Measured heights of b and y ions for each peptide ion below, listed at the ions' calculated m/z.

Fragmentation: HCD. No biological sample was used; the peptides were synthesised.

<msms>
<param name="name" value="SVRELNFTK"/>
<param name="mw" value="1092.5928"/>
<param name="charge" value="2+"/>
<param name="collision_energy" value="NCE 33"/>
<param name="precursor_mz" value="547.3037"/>
<mzs>147.113 187.108 248.160 343.209 350.193 395.229 423.727 454.253 472.251 474.251 503.788 509.272 585.336 622.356 699.378 751.398 846.447 907.500 947.495</mzs>
<intensities>500 90 450 80 100 110 70 20 90 80 20 50 190 30 999 40 480 30 230</intensities>
<ion>"y(1)+" "b(2)+" "y(2)+" "b(3)+" "b(6)++" "y(3)+" "b(7)++" "y(7)++" "b(4)+" "b(8)++" "y(8)++" "y(4)+" "b(5)+" "y(5)+" "b(6)+" "y(6)+" "b(7)+" "y(7)+" "b(8)+"</ion>
</msms>

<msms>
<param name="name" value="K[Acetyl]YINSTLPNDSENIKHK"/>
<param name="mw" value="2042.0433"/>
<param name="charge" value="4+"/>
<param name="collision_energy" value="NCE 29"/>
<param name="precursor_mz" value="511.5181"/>
<mzs>147.113 284.172 334.176 394.535 412.267 447.260 485.751 542.773 561.303 591.299 639.394 647.841 648.335 749.383 855.468 970.495 1084.538</mzs>
<intensities>60 90 70 240 50 80 20 100 90 999 20 90 90 50 40 50 50</intensities>
<ion>"y(1)+" "y(2)+" "b(2)+" "y(10)+++" "y(3)+" "b(3)+" "y(8)++" "y(9)++" "b(4)+" "y(10)++" "y(5)+" "y(11)++" "b(5)+" "b(6)+" "y(7)+" "y(8)+" "y(9)+"</ion>
</msms>

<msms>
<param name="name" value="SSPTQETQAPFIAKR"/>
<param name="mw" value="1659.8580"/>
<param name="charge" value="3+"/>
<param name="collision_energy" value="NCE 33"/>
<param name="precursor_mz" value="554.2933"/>
<mzs>175.071 175.119 244.171 303.214 317.705 366.232 374.251 401.750 465.780 487.335 516.303 580.825 634.404 644.854 695.378 731.456 743.904 802.493 930.552 1031.600 1160.642 1288.701</mzs>
<intensities>140 120 20 40 10 519 190 80 20 250 40 70 230 90 130 999 190 240 100 120 60 20</intensities>
<ion>"b(2)+" "y(1)+" "y(4)++" "y(2)+" "y(5)++" "y(6)++" "y(3)+" "y(7)++" "y(8)++" "y(4)+" "y(9)++" "y(10)++" "y(5)+" "y(11)++" "y(12)++" "y(6)+" "y(13)++" "y(7)+" "y(8)+" "y(9)+" "y(10)+" "y(11)+"</ion>
</msms>

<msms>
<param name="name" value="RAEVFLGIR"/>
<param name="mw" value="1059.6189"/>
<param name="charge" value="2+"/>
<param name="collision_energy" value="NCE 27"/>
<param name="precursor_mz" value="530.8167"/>
<mzs>175.119 228.146 288.203 345.224 357.188 358.708 387.219 443.761 456.257 458.309 603.325 605.377 704.445 716.409 773.430 833.488 886.515 904.525</mzs>
<intensities>999 60 30 60 290 30 90 30 60 30 330 50 210 180 300 90 380 270</intensities>
<ion>"y(1)+" "b(2)+" "y(2)+" "y(3)+" "b(3)+" "b(6)++" "b(7)++" "b(8)++" "b(4)+" "y(4)+" "b(5)+" "y(5)+" "y(6)+" "b(6)+" "b(7)+" "y(7)+" "b(8)+" "y(8)+"</ion>
</msms>

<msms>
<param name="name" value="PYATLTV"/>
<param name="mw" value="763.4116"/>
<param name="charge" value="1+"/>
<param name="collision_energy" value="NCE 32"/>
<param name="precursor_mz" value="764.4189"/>
<mzs>219.134 261.123 332.160 433.208 504.303 546.292 647.340 667.366</mzs>
<intensities>230 799 999 779 20 160 90 10</intensities>
<ion>"y(2)+" "b(2)+" "b(3)+" "b(4)+" "y(5)+" "b(5)+" "b(6)+" "y(6)+"</ion>
</msms>

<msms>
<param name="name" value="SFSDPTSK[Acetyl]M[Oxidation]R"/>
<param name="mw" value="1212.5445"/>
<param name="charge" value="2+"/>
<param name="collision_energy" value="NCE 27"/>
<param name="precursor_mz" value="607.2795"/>
<mzs>175.119 235.108 322.140 389.200 437.167 446.713 490.229 492.260 579.292 680.340 777.392 892.419 979.451</mzs>
<intensities>80 999 200 569 270 50 50 70 120 90 639 120 190</intensities>
<ion>"y(1)+" "b(2)+" "b(3)+" "y(6)++" "b(4)+" "y(7)++" "y(8)++" "y(3)+" "y(4)+" "y(5)+" "y(6)+" "y(7)+" "y(8)+"</ion>
</msms>

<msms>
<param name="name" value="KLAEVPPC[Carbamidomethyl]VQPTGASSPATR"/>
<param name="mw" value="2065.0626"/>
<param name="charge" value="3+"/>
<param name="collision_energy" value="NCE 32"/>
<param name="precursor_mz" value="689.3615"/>
<mzs>175.119 319.697 368.224 444.257 448.239 472.743 497.773 531.289 541.334 561.802 618.321 638.387 660.853 689.358 714.849 746.379 763.375 847.427 895.471 944.480 946.483 994.539 1072.538 1122.598 1171.607</mzs>
<intensities>50 60 20 90 50 230 20 80 420 30 140 70 90 689 20 290 380 170 260 999 60 170 80 180 30</intensities>
<ion>"y(1)+" "b(6)++" "b(7)++" "y(4)+" "b(8)++" "y(10)++" "b(9)++" "y(5)+" "b(5)+" "b(10)++" "y(6)+" "b(6)+" "b(12)++" "y(7)+" "y(14)++" "y(8)+" "y(15)++" "y(9)+" "b(8)+" "y(10)+" "b(19)++" "b(9)+" "y(11)+" "b(10)+" "y(12)+"</ion>
</msms>

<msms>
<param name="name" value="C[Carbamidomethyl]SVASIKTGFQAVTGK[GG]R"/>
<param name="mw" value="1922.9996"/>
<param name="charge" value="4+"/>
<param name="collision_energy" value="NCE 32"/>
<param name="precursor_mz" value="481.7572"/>
<mzs>175.119 237.643 248.070 288.167 337.701 347.138 417.257 418.175 452.731 474.278 505.208 526.266 575.326 590.295 618.292 625.814 674.394 745.432 847.434 1051.524</mzs>
<intensities>80 10 100 30 20 130 50 70 40 250 30 40 999 60 30 30 200 110 20 30</intensities>
<ion>"y(1)+" "y(3)++" "b(2)+" "y(4)++" "y(5)++" "b(3)+" "y(2)+" "b(4)+" "b(9)++" "y(3)+" "b(5)+" "b(10)++" "y(4)+" "b(11)++" "b(6)+" "b(12)++" "y(5)+" "y(6)+" "b(8)+" "b(10)+"</ion>
</msms>

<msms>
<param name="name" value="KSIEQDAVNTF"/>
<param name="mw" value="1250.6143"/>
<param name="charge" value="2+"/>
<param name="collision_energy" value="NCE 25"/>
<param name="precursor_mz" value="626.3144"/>
<mzs>166.086 216.134 267.134 329.218 351.177 381.177 386.695 436.230 458.261 480.245 493.251 543.775 551.282 586.320 666.309 701.346 772.384 794.368 871.452 923.411 985.495 1086.543</mzs>
<intensities>290 20 579 50 20 150 80 60 80 20 110 689 20 90 10 120 430 10 999 10 609 180</intensities>
<ion>"y(1)+" "b(2)+" "y(2)+" "b(3)+" "b(6)++" "y(3)+" "b(7)++" "b(8)++" "b(4)+" "y(4)+" "b(9)++" "b(10)++" "y(5)+" "b(5)+" "y(6)+" "b(6)+" "b(7)+" "y(7)+" "b(8)+" "y(8)+" "b(9)+" "b(10)+"</ion>
</msms>

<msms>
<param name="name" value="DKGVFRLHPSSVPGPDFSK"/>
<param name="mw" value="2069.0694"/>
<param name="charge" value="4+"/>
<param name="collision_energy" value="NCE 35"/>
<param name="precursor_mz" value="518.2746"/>
<mzs>147.113 234.145 244.129 297.150 301.151 318.515 374.187 379.877 381.213 400.219 408.888 477.269 496.240 525.796 569.312 593.293 612.828 650.314 662.362 703.389 739.399 747.367 953.532</mzs>
<intensities>200 90 60 110 20 10 999 80 170 20 60 519 50 70 160 280 350 410 140 20 30 649 160</intensities>
<ion>"y(1)+" "y(2)+" "b(2)+" "y(5)++" "b(3)+" "b(8)+++" "y(7)++" "b(10)+++" "y(3)+" "b(4)+" "b(11)+++" "b(8)++" "y(4)+" "b(9)++" "b(10)++" "y(5)+" "b(11)++" "y(6)+" "b(12)++" "b(6)+" "b(14)++" "y(7)+" "b(8)+"</ion>
</msms>

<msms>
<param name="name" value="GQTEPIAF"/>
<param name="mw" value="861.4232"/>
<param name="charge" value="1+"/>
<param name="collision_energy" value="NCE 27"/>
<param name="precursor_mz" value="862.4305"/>
<mzs>186.087 237.123 287.135 350.207 416.178 447.260 513.230 576.303 626.314 697.352</mzs>
<intensities>70 40 50 20 100 999 30 30 140 210</intensities>
<ion>"b(2)+" "y(2)+" "b(3)+" "y(3)+" "b(4)+" "y(4)+" "b(5)+" "y(5)+" "b(6)+" "b(7)+"</ion>
</msms>